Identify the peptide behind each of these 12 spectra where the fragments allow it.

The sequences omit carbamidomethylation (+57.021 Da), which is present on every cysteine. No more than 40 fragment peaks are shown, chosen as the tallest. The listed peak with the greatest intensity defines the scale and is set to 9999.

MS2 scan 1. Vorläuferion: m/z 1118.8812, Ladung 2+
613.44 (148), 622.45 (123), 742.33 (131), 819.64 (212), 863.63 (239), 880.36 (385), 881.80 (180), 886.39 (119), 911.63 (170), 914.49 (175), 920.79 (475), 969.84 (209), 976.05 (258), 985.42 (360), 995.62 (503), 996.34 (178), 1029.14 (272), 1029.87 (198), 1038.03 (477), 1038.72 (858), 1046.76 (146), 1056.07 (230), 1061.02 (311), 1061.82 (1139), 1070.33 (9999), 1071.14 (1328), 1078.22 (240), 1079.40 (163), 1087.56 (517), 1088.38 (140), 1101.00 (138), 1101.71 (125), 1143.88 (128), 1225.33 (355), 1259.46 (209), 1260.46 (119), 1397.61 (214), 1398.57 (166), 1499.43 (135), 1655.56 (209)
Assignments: no ion series assigned
Match: unassigned

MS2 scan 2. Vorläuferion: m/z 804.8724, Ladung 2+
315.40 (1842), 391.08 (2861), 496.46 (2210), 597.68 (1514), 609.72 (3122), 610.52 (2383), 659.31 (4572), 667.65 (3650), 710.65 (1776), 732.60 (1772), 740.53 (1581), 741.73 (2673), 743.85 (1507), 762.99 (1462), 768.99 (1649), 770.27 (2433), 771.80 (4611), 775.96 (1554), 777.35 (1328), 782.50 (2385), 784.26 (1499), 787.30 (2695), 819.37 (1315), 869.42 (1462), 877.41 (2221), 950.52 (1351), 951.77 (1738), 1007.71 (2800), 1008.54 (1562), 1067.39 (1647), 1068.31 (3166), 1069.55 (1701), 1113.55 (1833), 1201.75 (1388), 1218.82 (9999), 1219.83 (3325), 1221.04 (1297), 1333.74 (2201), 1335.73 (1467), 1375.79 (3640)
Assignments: 315.40 [y3-H2O], 391.08 [b3], 496.46 [y4], 609.72 [y5], 659.31 [b6], 667.65 [y12++], 740.53 [y6], 869.42 [b8], 950.52 [y8], 1007.71 [y9], 1008.54 [y9 13C], 1113.55 [b10], 1201.75 [y11-NH3], 1218.82 [y11], 1219.83 [y11 13C], 1333.74 [y12], 1375.79 [b12]
Match: N[Deamidated]CDPNGPLMLYVSK (probable); alternatively NCDPN[Deamidated]GPLMLYVSK (unlikely)

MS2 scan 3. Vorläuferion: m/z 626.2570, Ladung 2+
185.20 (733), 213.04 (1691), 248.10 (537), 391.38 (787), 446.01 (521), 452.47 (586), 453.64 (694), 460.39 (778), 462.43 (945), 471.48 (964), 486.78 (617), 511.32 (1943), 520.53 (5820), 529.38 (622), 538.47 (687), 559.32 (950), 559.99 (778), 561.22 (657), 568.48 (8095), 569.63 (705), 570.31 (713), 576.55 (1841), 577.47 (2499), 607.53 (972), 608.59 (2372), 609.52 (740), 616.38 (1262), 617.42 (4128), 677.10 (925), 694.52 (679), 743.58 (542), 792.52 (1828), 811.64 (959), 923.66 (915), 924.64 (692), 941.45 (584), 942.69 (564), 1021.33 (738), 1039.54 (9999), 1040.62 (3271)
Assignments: 185.20 [a2], 391.38 [y3], 460.39 [b4], 471.48 [y8-H3PO4++], 511.32 [y8-H2O++], 520.53 [y8++], 529.38 [b5-H3PO4], 538.47 [y4], 577.47 [p-H3PO4++], 607.53 [y5-H2O], 616.38 [b6-H3PO4], 617.42 [p-H2O++], 694.52 [y6-H3PO4], 792.52 [y6], 941.45 [y8-H3PO4], 1039.54 [y8]
Match: LVSCS[Phospho]SFTDR (possible); alternatively LVSCSS[Phospho]FTDR (possible)

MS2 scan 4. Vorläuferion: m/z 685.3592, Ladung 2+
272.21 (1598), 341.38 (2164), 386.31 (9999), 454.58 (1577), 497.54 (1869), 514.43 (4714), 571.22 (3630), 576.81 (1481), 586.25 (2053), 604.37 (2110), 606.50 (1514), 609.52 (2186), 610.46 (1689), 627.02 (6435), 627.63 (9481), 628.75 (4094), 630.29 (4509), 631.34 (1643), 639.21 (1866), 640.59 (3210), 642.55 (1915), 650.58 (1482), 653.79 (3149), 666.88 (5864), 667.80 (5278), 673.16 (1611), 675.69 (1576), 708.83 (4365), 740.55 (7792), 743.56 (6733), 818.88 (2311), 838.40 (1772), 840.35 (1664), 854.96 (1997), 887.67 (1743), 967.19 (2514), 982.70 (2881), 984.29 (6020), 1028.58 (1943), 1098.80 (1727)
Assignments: 272.21 [y2], 386.31 [y3], 514.43 [y4], 609.52 [y5-H2O], 627.63 [y5], 628.75 [y5 13C], 630.29 [b6], 631.34 [b6 13C], 740.55 [y6], 743.56 [b7], 838.40 [b8-H2O], 1098.80 [b10]
Match: N[Deamidated]GTDQILLQNPR (possible); alternatively NGTDQ[Deamidated]ILLQNPR (unlikely)

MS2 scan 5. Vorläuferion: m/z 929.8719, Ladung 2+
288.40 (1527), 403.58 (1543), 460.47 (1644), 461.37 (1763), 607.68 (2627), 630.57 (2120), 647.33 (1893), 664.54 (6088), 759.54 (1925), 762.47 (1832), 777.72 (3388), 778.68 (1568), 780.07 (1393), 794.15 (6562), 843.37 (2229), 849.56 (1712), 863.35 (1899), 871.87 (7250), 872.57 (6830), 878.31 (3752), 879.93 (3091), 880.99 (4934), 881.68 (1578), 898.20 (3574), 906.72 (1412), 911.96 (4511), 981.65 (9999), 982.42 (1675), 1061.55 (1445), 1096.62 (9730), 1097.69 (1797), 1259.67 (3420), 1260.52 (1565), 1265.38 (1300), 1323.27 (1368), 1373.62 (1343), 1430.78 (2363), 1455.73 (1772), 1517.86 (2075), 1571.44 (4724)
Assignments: 288.40 [y2], 403.58 [y3], 460.47 [y4], 607.68 [y5], 630.57 [y11++], 647.33 [y6-NH3], 664.54 [y6], 759.54 [y7-H2O or y14++], 777.72 [y7], 778.68 [y7 13C], 794.15 [y15-H2O++ or b16-H3PO4++], 878.31 [b8], 880.99 [p-H3PO4++], 906.72 [y8-H2O], 981.65 [y9], 1096.62 [y10], 1259.67 [y11], 1260.52 [y11 13C], 1373.62 [y12], 1430.78 [y13], 1517.86 [y14], 1571.44 [b15]
Match: S[Phospho]SSSGNYDGM[Oxidation]LGFGDLR (possible); alternatively SSS[Phospho]SGNYDGM[Oxidation]LGFGDLR (unlikely); alternatively SS[Phospho]SSGNYDGM[Oxidation]LGFGDLR (unlikely); alternatively SSSS[Phospho]GNYDGM[Oxidation]LGFGDLR (unlikely)

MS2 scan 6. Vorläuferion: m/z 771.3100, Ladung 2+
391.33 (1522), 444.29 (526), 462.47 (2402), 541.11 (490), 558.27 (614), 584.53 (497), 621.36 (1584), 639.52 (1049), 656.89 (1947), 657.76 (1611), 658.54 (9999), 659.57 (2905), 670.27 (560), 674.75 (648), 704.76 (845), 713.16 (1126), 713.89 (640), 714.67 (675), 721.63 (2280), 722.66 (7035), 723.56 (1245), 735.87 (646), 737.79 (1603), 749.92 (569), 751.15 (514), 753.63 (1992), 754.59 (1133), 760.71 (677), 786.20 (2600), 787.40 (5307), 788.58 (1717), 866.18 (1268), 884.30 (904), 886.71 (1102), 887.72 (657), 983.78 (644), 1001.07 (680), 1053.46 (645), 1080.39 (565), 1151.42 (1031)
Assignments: no ion series assigned
Match: unidentified

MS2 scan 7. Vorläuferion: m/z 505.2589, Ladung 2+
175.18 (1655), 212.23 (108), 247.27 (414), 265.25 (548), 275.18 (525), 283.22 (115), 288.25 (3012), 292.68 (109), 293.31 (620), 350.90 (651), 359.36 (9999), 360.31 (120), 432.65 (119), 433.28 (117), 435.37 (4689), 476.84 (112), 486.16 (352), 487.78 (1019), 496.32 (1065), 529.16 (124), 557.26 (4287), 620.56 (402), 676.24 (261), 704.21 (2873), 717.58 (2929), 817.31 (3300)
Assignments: 175.18 [y1], 265.25 [a2], 275.18 [b2-H2O], 288.25 [y2], 293.31 [b2], 359.36 [y6++], 435.37 [y3], 486.16 [b4-H2O], 496.32 [p-H2O++], 557.26 [b5-H2O], 620.56 [y5], 704.21 [b6-H2O], 717.58 [y6]
Match: EYPNAFIR (probable)

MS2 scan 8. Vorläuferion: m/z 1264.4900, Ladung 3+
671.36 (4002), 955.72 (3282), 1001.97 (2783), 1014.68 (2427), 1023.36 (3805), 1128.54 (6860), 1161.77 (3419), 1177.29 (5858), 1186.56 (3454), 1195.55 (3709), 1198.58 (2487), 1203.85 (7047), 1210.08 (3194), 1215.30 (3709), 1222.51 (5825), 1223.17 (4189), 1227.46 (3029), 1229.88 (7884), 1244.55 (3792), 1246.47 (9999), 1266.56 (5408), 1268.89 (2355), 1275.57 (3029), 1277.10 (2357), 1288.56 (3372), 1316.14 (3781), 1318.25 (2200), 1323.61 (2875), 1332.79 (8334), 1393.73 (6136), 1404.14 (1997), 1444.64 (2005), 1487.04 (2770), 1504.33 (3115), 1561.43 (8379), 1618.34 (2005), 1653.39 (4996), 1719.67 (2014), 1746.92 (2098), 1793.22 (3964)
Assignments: no ion series assigned
Match: none found

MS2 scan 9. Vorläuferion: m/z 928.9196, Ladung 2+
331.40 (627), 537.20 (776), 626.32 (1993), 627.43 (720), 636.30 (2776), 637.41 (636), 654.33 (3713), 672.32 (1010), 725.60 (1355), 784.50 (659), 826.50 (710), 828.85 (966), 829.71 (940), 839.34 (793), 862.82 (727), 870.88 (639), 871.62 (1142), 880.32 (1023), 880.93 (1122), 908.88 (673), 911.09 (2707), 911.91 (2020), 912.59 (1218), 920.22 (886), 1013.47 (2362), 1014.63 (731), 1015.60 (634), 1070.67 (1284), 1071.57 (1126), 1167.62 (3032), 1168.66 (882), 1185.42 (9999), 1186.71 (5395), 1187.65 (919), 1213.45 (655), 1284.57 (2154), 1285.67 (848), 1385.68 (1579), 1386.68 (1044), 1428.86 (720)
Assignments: 331.40 [y3], 626.32 [y5], 654.33 [b7-H2O], 672.32 [b7], 725.60 [y6], 784.50 [y15-H2O++], 826.50 [b9-H2O], 828.85 [y16++], 839.34 [y7], 880.32 [p-H3PO4++], 920.22 [p-H2O++], 1013.47 [y9], 1014.63 [y9 13C], 1070.67 [y10], 1185.42 [y11], 1186.71 [y12-H3PO4], 1187.65 [y12-H3PO4 13C], 1213.45 [b13-H2O], 1284.57 [y12], 1285.67 [y12 13C], 1385.68 [y13], 1386.68 [y13 13C], 1428.86 [b15-H3PO4]
Match: TVAAETVN[Deamidated]GSSNVNT[Phospho]PSK (likely); alternatively TVAAETVN[Deamidated]GSSNVNTPS[Phospho]K (unlikely); alternatively TVAAETVNGSSN[Deamidated]VNT[Phospho]PSK (unlikely)

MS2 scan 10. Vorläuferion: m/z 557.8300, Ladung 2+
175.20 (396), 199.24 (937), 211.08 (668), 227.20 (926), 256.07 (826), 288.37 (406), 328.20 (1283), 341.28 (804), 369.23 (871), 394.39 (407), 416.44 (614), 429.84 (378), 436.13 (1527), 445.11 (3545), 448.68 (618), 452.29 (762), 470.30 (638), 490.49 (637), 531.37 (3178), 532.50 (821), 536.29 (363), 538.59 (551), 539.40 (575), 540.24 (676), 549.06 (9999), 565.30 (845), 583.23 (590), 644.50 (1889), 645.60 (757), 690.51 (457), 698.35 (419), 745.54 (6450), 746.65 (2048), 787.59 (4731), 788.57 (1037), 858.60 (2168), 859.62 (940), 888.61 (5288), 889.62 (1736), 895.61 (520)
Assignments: 175.20 [y1], 288.37 [y2], 341.28 [a4], 369.23 [b4], 416.44 [y3], 429.84 [y7++], 452.29 [b5-H2O], 470.30 [b5], 531.37 [y4], 532.50 [y4 13C], 644.50 [y5], 645.60 [y5 13C], 698.35 [b7], 745.54 [y6], 746.65 [y6 13C], 858.60 [y7], 859.62 [y7 13C]
Match: VGVITIDQLR at M+1 (probable)

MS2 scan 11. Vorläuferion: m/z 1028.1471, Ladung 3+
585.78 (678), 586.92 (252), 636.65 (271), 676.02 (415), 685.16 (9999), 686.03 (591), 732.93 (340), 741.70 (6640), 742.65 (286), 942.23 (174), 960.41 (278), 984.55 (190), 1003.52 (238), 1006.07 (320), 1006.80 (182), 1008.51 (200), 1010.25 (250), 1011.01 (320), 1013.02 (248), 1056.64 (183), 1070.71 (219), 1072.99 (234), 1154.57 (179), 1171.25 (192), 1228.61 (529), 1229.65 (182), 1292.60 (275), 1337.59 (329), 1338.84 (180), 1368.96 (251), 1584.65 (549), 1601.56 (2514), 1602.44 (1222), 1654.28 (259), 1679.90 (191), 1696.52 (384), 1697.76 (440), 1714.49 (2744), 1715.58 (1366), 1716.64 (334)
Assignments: no ion series assigned
Match: no reliable match

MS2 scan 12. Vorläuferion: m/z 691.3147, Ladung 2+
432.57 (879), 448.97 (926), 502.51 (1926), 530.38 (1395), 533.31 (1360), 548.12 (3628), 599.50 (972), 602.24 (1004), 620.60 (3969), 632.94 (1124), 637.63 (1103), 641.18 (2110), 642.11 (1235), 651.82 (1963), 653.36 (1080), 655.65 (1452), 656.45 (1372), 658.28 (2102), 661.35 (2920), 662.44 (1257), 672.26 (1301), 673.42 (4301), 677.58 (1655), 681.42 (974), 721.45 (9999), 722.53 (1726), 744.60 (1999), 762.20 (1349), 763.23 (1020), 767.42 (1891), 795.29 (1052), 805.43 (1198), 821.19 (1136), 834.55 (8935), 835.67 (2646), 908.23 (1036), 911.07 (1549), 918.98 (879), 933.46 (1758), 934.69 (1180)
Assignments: no ion series assigned
Match: none found

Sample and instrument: Biological source: Arabidopsis thaliana. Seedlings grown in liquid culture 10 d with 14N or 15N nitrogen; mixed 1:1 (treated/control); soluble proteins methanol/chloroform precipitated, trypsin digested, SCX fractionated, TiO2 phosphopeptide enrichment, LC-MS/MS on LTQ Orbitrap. Run on LTQ Orbitrap. The fragment scans are low resolution (about ±0.5 m/z).